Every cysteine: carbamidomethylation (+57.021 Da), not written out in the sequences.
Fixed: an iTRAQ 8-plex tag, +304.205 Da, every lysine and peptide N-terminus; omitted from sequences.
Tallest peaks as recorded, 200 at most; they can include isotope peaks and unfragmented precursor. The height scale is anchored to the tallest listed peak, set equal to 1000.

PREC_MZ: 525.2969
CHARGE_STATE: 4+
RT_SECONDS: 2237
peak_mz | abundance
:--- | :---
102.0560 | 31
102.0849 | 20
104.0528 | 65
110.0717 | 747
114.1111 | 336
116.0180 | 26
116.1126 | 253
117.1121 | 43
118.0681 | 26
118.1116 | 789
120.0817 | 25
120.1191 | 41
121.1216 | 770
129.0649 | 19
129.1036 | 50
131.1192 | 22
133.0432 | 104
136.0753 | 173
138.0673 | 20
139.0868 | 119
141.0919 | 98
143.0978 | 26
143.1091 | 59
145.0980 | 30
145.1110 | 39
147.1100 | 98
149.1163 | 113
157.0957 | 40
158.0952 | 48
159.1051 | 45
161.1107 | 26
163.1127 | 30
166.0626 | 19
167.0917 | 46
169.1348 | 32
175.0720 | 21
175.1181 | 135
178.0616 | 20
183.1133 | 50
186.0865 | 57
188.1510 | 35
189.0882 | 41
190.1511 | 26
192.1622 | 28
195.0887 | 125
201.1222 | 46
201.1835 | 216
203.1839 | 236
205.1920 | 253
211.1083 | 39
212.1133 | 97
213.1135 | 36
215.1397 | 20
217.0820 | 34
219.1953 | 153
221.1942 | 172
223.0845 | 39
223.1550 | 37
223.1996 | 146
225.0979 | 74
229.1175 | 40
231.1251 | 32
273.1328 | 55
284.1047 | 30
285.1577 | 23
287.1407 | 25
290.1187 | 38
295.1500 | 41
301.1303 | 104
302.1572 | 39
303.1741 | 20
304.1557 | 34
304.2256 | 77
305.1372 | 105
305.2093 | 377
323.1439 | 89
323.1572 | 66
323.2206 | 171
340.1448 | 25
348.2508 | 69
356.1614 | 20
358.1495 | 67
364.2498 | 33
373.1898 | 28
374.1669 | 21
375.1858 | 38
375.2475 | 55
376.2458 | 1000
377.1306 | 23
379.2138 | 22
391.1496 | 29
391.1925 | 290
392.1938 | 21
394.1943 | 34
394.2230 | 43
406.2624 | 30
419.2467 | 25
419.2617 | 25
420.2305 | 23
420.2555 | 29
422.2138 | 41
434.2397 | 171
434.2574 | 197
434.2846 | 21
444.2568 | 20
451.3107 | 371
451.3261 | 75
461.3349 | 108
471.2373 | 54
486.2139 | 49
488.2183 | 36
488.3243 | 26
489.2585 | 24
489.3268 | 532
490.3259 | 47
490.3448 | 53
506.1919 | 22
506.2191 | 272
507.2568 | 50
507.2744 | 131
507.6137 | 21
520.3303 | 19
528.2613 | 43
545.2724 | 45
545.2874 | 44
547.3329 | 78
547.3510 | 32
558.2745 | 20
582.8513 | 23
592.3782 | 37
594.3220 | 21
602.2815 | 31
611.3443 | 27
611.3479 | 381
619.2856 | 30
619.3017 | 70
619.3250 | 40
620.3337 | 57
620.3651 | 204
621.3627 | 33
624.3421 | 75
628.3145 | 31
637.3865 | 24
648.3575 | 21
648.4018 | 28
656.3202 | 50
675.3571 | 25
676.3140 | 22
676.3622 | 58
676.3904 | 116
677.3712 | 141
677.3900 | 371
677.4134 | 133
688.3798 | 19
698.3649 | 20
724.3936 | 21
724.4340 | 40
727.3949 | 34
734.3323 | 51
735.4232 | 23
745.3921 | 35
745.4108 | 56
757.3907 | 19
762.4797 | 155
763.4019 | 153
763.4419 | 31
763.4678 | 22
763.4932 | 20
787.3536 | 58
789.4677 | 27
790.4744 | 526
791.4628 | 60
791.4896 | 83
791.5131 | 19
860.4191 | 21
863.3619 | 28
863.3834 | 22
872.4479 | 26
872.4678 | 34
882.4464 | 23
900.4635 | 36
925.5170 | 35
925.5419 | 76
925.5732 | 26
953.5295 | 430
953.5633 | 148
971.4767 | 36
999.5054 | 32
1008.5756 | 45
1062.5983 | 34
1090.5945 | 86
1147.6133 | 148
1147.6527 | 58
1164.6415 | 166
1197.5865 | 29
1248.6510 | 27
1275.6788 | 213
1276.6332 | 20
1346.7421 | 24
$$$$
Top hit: ALMGLYHGQVLCK (confident)
Elemental formula: C80[13C]14H156N24[15N]2O23S2; Precursor mass error: -4.9 ppm; Share of listed intensity explained: 50%; Cleavages seen: 12 of 12; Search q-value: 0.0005; Protein: enoyl-CoA hydratase (HADHA, A0ABI7XMS2); Location: 338-350; Stretches of unproven order: none
Ion assignments: 104.0528: imm(M); 110.0717: imm(H); 114.1111: tag reporter; 116.1126: tag reporter; 117.1121: tag reporter; 118.1116: tag reporter; 120.1191: tag reporter; 121.1216: tag reporter; 133.0432: imm(C(cam)); 136.0753: imm(Y); 186.0865: internal GQ; 305.2093: whole tag; 323.1439: internal HGQ; 348.2508: a1+; 358.1495: internal YHG; 373.1898: internal VLC; 376.2458: b1+; 422.2138: internal HGQV; 434.2846: y1-NH3+; 451.3107: y1+; 461.3349: a2+; 489.3268: b2+; 490.3259: b2+ isotope; 592.3782: a3+; 594.3220: y2-NH3+; 611.3479: y2+; 620.3651: b3+; 621.3627: b3+ isotope; 677.3900: b4+; 724.4340: y3+; 735.4232: b11-H2O++; 762.4797: a5+; 790.4744: b5+; 925.5419: a6+; 953.5295: b6+; 1008.5756: y6+; 1062.5983: a7+; 1090.5945: b7+; 1147.6133: b8+; 1275.6788: b9+

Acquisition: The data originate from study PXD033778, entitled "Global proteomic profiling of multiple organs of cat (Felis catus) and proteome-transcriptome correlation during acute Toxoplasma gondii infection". The sample was sourced from Felis catus. Sample details: time: 7 days post-infection. Digestion protease: trypsin. The instrument in this experiment was TripleTOF 5600.